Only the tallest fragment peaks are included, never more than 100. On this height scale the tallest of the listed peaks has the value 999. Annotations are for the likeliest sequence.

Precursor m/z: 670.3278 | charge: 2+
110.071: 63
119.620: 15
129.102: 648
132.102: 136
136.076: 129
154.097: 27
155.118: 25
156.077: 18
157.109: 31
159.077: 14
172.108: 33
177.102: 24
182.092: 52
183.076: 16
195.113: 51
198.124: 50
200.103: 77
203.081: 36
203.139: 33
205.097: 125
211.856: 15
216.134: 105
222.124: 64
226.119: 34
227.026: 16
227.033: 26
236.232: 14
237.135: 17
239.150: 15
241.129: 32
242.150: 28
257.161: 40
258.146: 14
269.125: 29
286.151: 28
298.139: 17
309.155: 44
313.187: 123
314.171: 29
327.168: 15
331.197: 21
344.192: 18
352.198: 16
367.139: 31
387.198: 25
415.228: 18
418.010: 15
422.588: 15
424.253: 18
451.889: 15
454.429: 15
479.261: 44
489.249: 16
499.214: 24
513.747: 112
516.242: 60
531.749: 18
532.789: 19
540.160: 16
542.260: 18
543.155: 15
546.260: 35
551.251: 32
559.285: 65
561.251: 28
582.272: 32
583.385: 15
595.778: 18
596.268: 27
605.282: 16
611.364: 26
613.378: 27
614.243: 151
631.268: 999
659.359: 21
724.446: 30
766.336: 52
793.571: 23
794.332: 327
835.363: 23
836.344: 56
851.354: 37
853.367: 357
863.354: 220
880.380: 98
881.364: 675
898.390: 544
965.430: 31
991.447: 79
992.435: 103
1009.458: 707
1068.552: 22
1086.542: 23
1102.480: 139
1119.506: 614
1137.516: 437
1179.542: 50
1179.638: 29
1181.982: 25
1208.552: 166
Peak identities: 132.102 (y1); 136.076 (imm Y); 172.108 (internal-QA-CO); 198.124 (internal-SK-H2O); 200.103 (internal-QA); 203.139 (y2); 216.134 (internal-SK); 257.161 (internal-KQ); 269.125 (b2-NH3); 286.151 (b2); 313.187 (y3-H2O); 314.171 (y3-NH3); 331.197 (y3); 344.192 (internal-SKQ); 387.198 (b3); 415.228 (internal-SKQA); 499.214 (b4-NH3); 516.242 (b4); 595.778 (b10-H2O 2+); 596.268 (b10-NH3 2+); 614.243 (b5-NH3); 631.268 (b5); 766.336 (a6); 794.332 (b6); 853.367 (a7); 863.354 (b7-H2O); 881.364 (b7); 991.447 (b8-H2O); 992.435 (b8-NH3); 1009.458 (b8); 1119.506 (b9-H2O); 1137.516 (b9); 1208.552 (b10)
Putative IDs:
- RETEDYSKQAL - 99%
Elemental formula: C56H90N16O22
Bond coverage: 9 of 10
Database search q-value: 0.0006
Source protein: Laminin subunit gamma-2 (LAMC2, Q13753)
Protein positions: 780-790
Species: Homo sapiens
Residues the ladder does not order: R1-E2

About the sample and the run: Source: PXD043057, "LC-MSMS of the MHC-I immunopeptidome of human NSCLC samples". The origin of the sample is Homo sapiens. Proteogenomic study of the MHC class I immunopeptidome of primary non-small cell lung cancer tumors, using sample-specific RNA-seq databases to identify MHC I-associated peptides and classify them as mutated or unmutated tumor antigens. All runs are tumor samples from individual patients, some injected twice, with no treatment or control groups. The sample: material: lung tumor tissue; clinical group: non-small cell lung carcinoma; extract: MHC class I immunoprecipitation (W6/32), eluted peptides. The experiment did not involve protease digestion of the sample. Data acquired on orbitrap.